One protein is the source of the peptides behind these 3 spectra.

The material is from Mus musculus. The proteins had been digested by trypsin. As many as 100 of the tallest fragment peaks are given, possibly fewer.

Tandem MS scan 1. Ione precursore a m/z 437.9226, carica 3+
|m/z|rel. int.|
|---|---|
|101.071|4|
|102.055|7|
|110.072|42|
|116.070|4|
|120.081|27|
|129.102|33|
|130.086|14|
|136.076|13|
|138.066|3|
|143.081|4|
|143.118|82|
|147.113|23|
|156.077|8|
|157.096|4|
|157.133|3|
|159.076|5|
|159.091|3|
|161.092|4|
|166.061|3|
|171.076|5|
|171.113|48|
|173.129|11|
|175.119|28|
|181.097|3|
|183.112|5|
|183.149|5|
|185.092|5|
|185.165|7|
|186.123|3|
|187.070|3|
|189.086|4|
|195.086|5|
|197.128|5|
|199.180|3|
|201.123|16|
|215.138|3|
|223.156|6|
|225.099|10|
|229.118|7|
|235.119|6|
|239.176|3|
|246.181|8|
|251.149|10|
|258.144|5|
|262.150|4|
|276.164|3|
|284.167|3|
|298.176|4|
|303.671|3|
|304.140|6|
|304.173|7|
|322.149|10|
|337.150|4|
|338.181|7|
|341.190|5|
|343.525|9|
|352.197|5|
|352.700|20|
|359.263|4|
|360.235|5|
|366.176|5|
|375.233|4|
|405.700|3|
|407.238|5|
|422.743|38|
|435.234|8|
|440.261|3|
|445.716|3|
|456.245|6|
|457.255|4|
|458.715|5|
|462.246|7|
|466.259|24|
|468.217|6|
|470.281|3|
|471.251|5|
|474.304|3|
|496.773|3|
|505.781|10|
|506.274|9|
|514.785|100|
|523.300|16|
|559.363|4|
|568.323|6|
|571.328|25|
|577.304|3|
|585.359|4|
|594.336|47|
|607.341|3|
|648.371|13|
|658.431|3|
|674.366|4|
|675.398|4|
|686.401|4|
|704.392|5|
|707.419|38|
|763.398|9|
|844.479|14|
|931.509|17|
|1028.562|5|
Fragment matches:
- 110.072: imm(H)
- 136.076: imm(Y)
- 143.118: a2
- 157.096: internal PS-CO
- 171.113: b2
- 175.119: y1
- 185.092: internal PS
- 186.123: internal GK
- 223.156: internal HL-CO
- 225.099: internal SH
- 251.149: internal HL
- 262.150: y4²⁺
- 298.176: internal IPS
- 304.140: internal PSH-H2O
- 322.149: internal PSH
- 338.181: internal SHL
- 343.525: y9³⁺
- 360.235: y3
- 422.743: y7²⁺
- 435.234: internal IPSH
- 457.255: y8-H2O²⁺
- 466.259: y8²⁺
- 505.781: y9-H2O²⁺
- 506.274: y4-NH3
- 514.785: y9²⁺
- 523.300: y4
- 571.328: y10²⁺
- 577.304: y5-NH3
- 594.336: y5
- 707.419: y6
- 844.479: y7
- 931.509: y8
- 1028.562: y9
Top hit: AVIPSHLAYGKR (confidence 99%)

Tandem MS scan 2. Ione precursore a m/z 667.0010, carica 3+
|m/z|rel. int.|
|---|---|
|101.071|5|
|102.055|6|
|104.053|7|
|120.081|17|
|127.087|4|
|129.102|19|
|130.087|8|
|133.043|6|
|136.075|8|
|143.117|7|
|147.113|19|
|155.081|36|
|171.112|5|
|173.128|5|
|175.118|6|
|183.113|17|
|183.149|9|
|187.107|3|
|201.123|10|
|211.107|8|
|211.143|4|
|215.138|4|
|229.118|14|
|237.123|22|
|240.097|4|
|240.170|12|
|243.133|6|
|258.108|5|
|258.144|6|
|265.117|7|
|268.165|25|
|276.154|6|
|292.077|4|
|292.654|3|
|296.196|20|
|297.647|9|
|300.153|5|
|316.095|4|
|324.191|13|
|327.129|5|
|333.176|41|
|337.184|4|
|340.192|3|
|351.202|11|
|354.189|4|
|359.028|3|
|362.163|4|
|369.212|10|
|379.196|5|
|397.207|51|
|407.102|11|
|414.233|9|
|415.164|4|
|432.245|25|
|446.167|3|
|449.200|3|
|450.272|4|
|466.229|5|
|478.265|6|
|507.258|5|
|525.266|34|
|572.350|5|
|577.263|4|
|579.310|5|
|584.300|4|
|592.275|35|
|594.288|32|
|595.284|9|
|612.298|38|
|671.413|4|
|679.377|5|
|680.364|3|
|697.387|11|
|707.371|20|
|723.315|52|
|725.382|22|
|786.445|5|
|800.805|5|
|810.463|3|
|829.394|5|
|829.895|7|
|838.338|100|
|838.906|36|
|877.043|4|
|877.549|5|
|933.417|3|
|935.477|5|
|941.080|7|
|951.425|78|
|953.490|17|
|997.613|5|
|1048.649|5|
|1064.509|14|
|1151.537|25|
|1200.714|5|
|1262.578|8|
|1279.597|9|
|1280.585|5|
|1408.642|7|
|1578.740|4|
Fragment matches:
- 101.071: imm(Q)
- 102.055: imm(E)
- 104.053: imm(M)
- 127.087: internal PG-CO
- 129.102: y1-H2O
- 130.087: y1-NH3
- 133.043: imm(C(cam))
- 143.117: internal GL-CO
- 147.113: y1
- 155.081: internal PG
- 171.112: internal GL
- 173.128: internal SL-CO
- 183.113: a2
- 183.149: internal IP-CO
- 201.123: internal SL
- 211.107: b2
- 211.143: internal IP
- 215.138: internal LE-CO
- 229.118: internal LD
- 240.097: internal EQ-H2O
- 243.133: internal LE
- 258.108: internal EQ
- 258.144: y2-H2O
- 268.165: internal IPG
- 276.154: y2
- 292.077: internal MC(+57.02)
- 296.196: a3
- 300.153: internal GLE
- 324.191: b3
- 333.176: y3
- 362.163: y6²⁺
- 397.207: internal PGLE
- 407.102: internal DMC(+57.02)
- 414.233: y4-H2O
- 432.245: y4
- 446.167: internal C(+57.02)VGE
- 450.272: a5
- 478.265: b5
- 525.266: internal PGLEQ
- 592.275: y5
- 612.298: internal PGLEQS
- 723.315: y6
- 829.394: y15-H2O²⁺
- 829.895: y15-NH3²⁺
- 838.338: y7
- 933.417: y8-H2O
- 935.477: b9
- 951.425: y8
- 1064.509: y9
- 1151.537: y10
- 1262.578: y11-NH3
- 1279.597: y11
- 1408.642: y12
- 1578.740: y14
Top hit: (-17.03)-QVIPGLEQSLLDMC(+57.02)VGEK (confidence 99%)

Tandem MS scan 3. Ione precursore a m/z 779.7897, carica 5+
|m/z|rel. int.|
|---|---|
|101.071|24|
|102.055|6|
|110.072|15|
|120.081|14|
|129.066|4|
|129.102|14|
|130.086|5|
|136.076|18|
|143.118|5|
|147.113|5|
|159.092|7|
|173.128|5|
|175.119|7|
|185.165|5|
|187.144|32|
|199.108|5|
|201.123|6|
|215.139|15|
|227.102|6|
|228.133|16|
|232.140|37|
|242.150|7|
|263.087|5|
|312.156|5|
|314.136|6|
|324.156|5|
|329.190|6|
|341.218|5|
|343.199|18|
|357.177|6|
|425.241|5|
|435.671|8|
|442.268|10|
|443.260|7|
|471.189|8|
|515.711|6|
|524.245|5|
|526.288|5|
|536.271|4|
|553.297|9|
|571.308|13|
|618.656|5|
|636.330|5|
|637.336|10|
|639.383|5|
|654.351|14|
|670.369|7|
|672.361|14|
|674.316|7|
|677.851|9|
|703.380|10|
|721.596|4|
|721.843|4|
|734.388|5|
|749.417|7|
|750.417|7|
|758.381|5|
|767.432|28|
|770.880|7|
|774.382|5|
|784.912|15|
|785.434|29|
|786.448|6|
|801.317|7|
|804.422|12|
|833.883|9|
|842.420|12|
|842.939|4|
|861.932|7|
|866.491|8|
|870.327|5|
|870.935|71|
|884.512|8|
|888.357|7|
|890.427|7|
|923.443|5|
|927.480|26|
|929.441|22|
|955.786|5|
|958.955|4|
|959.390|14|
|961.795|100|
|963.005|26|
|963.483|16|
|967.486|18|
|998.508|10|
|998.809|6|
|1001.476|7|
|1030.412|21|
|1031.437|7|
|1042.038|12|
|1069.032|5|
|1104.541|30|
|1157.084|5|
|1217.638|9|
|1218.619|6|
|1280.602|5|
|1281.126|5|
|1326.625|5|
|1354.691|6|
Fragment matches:
- 101.071: imm(Q)
- 102.055: imm(E)
- 110.072: imm(H)
- 136.076: imm(Y)
- 173.128: internal SL-CO
- 175.119: y1
- 187.144: a2
- 199.108: internal PE-CO
- 201.123: internal SL
- 215.139: b2
- 227.102: internal PE
- 228.133: internal QV
- 232.140: y2
- 242.150: internal LQ
- 314.136: internal PES
- 324.156: internal PPE
- 341.218: internal LQV
- 343.199: b3
- 357.177: internal QVE
- 425.241: b4-NH3
- 442.268: b4
- 553.297: b5-H2O
- 571.308: b5
- 618.656: y17³⁺
- 654.351: b6-H2O
- 672.361: b6
- 677.851: y12²⁺
- 703.380: y7
- 734.388: y13²⁺
- 767.432: b7-H2O
- 784.912: y14²⁺
- 785.434: b7
- 804.422: y8
- 842.420: y15²⁺
- 861.932: y16-H2O²⁺
- 866.491: b8-H2O
- 870.935: y16²⁺
- 884.512: b8
- 927.480: y17²⁺
- 929.441: y26³⁺
- 961.795: y27³⁺
- 963.005: y18²⁺
- 967.486: y9
- 998.508: y19²⁺
- 1042.038: y20²⁺
- 1104.541: y10
- 1157.084: y22²⁺
- 1217.638: y11
- 1280.602: y24²⁺
- 1354.691: y12
Top hit: TLQVETLVQPPESC(+57.02)TESAAIGDTLHIHYTGSLVDGR (confidence 99%)

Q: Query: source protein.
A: Peptidyl-prolyl cis-trans isomerase FKBP11 (Fkbp11, Q9D1M7).

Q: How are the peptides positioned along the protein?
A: TLQVETLVQPPESCTESAAIGDTLHIHYTGSLVDGR (37-72), QVIPGLEQSLLDMCVGEK (91-108), AVIPSHLAYGKR (111-122).

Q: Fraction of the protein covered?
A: They cover 33% of the protein, 66 of its 201 residues.